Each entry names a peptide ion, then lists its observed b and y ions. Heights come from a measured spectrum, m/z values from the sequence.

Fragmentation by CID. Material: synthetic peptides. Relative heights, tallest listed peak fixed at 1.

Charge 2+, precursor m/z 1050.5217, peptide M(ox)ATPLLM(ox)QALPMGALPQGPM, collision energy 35
529.244[0.260] = y5
530.264[0.040] = b5
642.328[0.070] = y6
643.348[0.030] = b6
770.387[0.040] = y8
790.384[0.020] = b7
901.427[0.020] = y9
918.442[0.030] = b8
989.479[0.070] = b9
998.480[1.000] = y10
1102.563[0.690] = b10
1111.564[0.080] = y11
1182.601[0.020] = y12
1310.660[0.030] = y13
1330.657[0.050] = b12
1457.695[0.040] = y14
1458.715[0.080] = b14
1570.779[0.030] = y15
1571.799[0.320] = b15
1780.916[0.030] = y17
1796.911[0.020] = b17
1853.932[0.020] = b18

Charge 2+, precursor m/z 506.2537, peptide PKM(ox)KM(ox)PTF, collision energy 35
226.155[0.222] = b2
267.134[0.056] = y2
364.187[0.389] = y3
373.190[0.111] = b3
423.714[1.000] = b7^2
457.727[0.222] = y7^2
501.285[0.056] = b4
639.317[0.111] = y5
648.321[0.167] = b5
745.374[0.056] = b6
786.352[0.389] = y6

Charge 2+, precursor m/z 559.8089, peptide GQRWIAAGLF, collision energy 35
166.086[0.030] = y1
279.170[0.050] = y2
336.192[0.060] = y3
342.188[0.030] = b3
356.698[0.010] = b6^2
392.217[0.020] = b7^2
407.229[0.110] = y4
420.727[0.150] = b8^2
467.269[0.020] = y8^2
477.269[1.000] = b9^2
478.266[0.400] = y5
528.268[0.090] = b4
531.298[0.330] = y9^2
591.350[0.020] = y6
641.352[0.180] = b5
712.389[0.170] = b6
777.429[0.020] = y7
783.426[0.290] = b7
840.448[0.150] = b8
933.531[0.030] = y8
953.532[0.140] = b9

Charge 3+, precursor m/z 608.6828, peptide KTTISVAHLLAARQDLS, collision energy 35
219.134[0.013] = y2
230.150[0.013] = b2
419.743[0.313] = b8^2
444.282[0.025] = b4
462.219[0.125] = y4
476.285[0.363] = b9^2
493.785[0.025] = y9^2
531.314[0.025] = b5
532.827[0.263] = b10^2
562.315[0.075] = y10^2
568.345[0.425] = b11^2
597.833[0.138] = y11^2
618.321[0.062] = y5
630.382[0.013] = b6
647.367[0.025] = y12^2
681.914[0.088] = b13^2
689.358[0.200] = y6
690.883[0.150] = y13^2
701.419[0.088] = b7
745.944[0.088] = b14^2
747.425[0.075] = y14^2
760.395[0.400] = y7
797.949[0.338] = y15^2
803.457[0.350] = b15^2
838.478[0.088] = b8
848.473[1.000] = y16^2
859.999[0.175] = b16^2
873.479[0.363] = y8
986.563[0.125] = y9
1123.622[0.013] = y10

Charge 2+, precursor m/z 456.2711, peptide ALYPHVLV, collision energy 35
185.128[0.360] = b2
231.170[0.020] = y2
341.190[0.020] = b6^2
348.192[0.200] = b3
364.211[0.310] = y6^2
397.732[0.160] = b7^2
420.753[0.040] = y7^2
445.245[0.030] = b4
467.298[0.050] = y4
564.350[0.560] = y5
582.303[0.020] = b5
681.372[0.050] = b6
727.414[1.000] = y6
794.456[0.180] = b7

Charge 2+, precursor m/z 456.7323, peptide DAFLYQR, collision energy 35
175.119[0.070] = y1
187.071[0.220] = b2
290.166[0.030] = y4^2
303.178[0.180] = y2
334.140[0.540] = b3
363.700[0.760] = y5^2
399.219[0.040] = y6^2
447.224[0.820] = b4
466.241[1.000] = y3
579.325[0.810] = y4
610.287[0.110] = b5
726.393[0.670] = y5
738.346[0.070] = b6

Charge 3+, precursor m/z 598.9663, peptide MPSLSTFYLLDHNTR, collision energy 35
229.101[0.041] = b2
264.138[0.031] = y4^2
276.167[0.010] = y2
316.133[0.041] = b3
321.651[0.020] = y5^2
378.193[0.020] = y6^2
390.210[0.031] = y3
429.217[0.051] = b4
434.735[0.020] = y7^2
516.249[0.020] = b5
527.268[0.092] = y4
589.801[0.347] = y9^2
640.325[0.071] = y10^2
642.295[0.071] = y5
683.841[0.510] = y11^2
703.345[0.020] = b12^2
740.383[0.163] = y12^2
755.379[0.061] = y6
760.366[0.020] = b13^2
764.365[0.010] = b7
783.899[0.592] = y13^2
810.890[0.020] = b14^2
832.426[1.000] = y14^2
868.464[0.010] = y7
927.428[0.020] = b8
1031.527[0.010] = y8
1040.512[0.031] = b9

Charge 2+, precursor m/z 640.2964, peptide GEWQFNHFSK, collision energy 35
187.071[0.020] = b2
234.145[0.060] = y2
316.661[0.030] = y5^2
373.151[0.060] = b3
381.213[0.160] = y3
390.195[0.020] = y6^2
454.225[0.050] = y7^2
501.209[0.050] = b4
518.272[0.120] = y4
547.264[1.000] = y8^2
567.244[0.020] = b9^2
611.786[0.050] = y9^2
632.315[0.490] = y5
648.278[0.020] = b5
762.321[0.080] = b6
779.383[0.420] = y6
899.379[0.150] = b7
907.442[0.210] = y7
1046.448[0.140] = b8
1093.521[0.070] = y8
1133.480[0.130] = b9